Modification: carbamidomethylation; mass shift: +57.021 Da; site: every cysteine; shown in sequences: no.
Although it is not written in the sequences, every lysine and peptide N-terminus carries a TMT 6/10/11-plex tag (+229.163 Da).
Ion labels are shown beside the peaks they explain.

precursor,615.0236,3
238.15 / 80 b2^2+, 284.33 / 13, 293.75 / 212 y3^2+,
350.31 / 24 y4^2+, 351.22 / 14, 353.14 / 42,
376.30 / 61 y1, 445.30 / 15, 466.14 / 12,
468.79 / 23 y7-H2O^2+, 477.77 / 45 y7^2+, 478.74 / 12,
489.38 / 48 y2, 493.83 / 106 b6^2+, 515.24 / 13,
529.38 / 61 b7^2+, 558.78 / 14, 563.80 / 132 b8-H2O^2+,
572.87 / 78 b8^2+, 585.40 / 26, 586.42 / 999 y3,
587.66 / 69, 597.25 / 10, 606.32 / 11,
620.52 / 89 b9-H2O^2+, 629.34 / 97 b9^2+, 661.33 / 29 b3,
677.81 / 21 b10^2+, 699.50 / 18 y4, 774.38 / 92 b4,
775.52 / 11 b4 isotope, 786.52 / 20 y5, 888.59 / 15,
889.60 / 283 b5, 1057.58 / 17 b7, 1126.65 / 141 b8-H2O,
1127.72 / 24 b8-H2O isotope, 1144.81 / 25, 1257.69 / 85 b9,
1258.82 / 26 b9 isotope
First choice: NMWIDPASLPLK
ID confidence: secure
Lower-ranked matches: none
Mods: only the fixed ones
Formula: C80[13C]8H141N17[15N]2O21S
Share of listed intensity explained: 91%
Source protein: serine--tRNA ligase (PAPYR_8621, A0ABQ8UAB9)
Organism: Paratrimastix pyriformis
Measured neutral mass: 1842.049 Da
Order not shown by the fragments: N1-M2

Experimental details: The sample comes from Paratrimastix pyriformis. Experimental condition: material: cells; tmt channels: differential centrifugation subcellular fractions (LOPIT). Cleaved with trypsin. Fragmentation: CID; instrument: Orbitrap Fusion. Expect fragment mass errors of up to 0.5 m/z.